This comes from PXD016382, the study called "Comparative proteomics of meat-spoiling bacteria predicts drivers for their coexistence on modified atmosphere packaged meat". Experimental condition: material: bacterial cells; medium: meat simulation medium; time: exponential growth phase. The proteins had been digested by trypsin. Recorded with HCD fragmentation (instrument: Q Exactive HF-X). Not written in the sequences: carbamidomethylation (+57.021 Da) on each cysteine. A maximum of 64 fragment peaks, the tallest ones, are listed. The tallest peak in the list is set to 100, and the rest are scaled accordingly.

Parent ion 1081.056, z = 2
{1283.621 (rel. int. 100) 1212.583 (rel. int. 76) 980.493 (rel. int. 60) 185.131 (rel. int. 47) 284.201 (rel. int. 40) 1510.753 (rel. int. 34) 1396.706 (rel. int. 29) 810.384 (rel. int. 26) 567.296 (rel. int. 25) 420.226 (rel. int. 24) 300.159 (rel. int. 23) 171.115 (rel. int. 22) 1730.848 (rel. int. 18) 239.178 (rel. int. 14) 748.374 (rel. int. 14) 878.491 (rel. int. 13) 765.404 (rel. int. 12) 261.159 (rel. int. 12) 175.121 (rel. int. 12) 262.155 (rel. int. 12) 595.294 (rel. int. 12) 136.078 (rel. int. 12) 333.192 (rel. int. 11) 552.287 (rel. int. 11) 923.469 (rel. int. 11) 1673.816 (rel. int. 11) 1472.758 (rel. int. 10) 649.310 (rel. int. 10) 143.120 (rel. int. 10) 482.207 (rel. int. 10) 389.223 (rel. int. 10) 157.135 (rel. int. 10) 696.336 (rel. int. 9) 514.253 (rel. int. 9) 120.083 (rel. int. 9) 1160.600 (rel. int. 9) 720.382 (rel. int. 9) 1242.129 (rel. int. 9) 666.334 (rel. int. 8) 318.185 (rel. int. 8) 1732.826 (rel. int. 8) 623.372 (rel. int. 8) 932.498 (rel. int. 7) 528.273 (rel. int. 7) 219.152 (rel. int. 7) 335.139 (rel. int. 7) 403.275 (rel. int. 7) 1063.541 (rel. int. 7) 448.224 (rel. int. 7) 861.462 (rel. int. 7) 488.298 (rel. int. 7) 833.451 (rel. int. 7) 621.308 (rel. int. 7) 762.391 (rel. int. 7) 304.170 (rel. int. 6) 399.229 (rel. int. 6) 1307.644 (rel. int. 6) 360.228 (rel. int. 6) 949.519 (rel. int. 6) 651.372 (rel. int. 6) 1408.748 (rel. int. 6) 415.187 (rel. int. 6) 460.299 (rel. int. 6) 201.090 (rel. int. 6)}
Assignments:
175.12 → y1
262.16 → y2
333.19 → y3
420.23 → y4
567.30 → y5
696.34 → y6
810.38 → y7
923.47 → y8
980.49 → y9
1212.58 → y11
1283.62 → y12
1396.71 → y13
1510.75 → y14
1673.82 → y15
1730.85 → y16
185.13 → b2
284.20 → b3
488.30 → b5
765.40 → b7
878.49 → b8
949.52 → b9
748.37 → b7-NH3
861.46 → b8-NH3
932.50 → b9-NH3
1063.54 → b10-NH3
157.14 → a2
460.30 → a5
143.12 → int AV-CO
171.12 → int AV
304.17 → int VFG
318.19 → int AVF
335.14 → int GYN
448.22 → int GYNL
482.21 → int FGYN
120.08 → Imm-F
136.08 → Imm-Y
Plausible peptides:
* LAVFGYNLAMTGLNEFSASR (prob. 0.99)
Modifications: none
Elemental formula: C97H149N25O29S
Theoretical neutral mass: 2160.0674 Da
Bonds covered: 17 of 19
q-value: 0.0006
Protein: FAD-dependent oxidoreductase (RAK27_10280, A0AAW9K4C9)
Peptide ends: one end was not made by the enzyme